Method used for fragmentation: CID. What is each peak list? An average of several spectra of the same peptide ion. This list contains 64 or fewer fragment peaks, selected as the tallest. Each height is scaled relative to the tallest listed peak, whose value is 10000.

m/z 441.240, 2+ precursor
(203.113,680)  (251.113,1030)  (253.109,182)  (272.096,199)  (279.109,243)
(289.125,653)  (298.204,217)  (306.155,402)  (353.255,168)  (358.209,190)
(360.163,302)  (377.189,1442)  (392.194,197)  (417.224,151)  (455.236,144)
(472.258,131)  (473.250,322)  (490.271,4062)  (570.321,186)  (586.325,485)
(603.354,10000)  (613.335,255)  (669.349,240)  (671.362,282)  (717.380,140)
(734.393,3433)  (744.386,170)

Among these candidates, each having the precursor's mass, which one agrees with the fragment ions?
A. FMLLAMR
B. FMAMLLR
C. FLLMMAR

A fits best. Ion types: b and y; matched: 7 for A, 3 for B and 2 for C.

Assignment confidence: 99%
Annotated peaks:
251.113 a2
279.109 b2
289.125 y2-NH3
298.204 int. LLA
306.155 y2
358.209 int. MLL
360.163 y3-NH3
377.189 y3
392.194 b3
472.258 y4-H2O
473.250 y4-NH3
490.271 y4
586.325 y5-NH3
603.354 y5
734.393 y6